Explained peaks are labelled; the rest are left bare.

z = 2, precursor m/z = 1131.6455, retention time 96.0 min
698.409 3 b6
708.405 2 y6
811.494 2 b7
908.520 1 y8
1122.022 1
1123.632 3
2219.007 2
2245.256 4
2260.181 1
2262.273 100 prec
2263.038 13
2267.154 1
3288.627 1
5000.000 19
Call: KLDDLIINTLNTTVLTATFR
Chance of being right: 90%
Elemental formula: C101H172N26O32 | Theoretical neutral mass: 2261.2631 Da | Precursor error: +5.9 ppm | Explained intensity: 70% | Backbone bonds with an ion: 4 of 19 | Residues the ladder does not order: K1-I6, N8-T12, T13-V14, L15-R20

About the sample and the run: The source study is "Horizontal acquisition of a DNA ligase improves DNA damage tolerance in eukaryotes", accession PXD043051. organism=Adineta vaga. Sample conditions: material: whole animal soluble protein extract. The protein sample was treated with trypsin for digestion. Source instrument: timsTOF Pro.